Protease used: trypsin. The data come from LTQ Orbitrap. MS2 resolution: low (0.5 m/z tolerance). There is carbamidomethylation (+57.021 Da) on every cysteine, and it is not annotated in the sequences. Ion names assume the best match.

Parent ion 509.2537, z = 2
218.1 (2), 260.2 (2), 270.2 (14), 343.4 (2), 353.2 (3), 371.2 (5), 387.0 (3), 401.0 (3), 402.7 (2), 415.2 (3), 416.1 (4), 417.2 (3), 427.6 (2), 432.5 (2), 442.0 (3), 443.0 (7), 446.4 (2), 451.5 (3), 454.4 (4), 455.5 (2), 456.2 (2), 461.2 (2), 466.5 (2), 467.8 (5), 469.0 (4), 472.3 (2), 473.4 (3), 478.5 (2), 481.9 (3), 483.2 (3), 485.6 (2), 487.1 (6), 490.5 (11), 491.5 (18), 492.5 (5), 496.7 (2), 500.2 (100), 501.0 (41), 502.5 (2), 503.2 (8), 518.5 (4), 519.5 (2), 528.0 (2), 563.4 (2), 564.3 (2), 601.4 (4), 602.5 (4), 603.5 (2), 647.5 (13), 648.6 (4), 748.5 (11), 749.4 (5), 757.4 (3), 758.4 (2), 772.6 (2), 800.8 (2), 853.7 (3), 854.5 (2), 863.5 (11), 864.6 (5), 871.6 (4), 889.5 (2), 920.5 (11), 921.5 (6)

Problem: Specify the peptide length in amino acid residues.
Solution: It has 10 residues.

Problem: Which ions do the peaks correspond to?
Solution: 647.5 y6 | 748.5 y7 +T | 863.5 y8 +D | 920.5 y9 +G | 270.2 b3 +PGD | 371.2 b4 +T | 871.6 b9 | 353.2 b4-H2O | 648.6 y6 isotope | 749.4 y7 isotope | 864.6 y8 isotope | 921.5 y9 isotope

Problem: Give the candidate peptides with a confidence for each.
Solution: PGDTFPNAAK, probability 0.99

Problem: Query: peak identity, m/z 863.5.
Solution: The m/z 863.5 peak is y8, meaning the last 8 residues (DTFPNAAK), charge 1+.

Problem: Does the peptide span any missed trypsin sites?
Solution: There are none.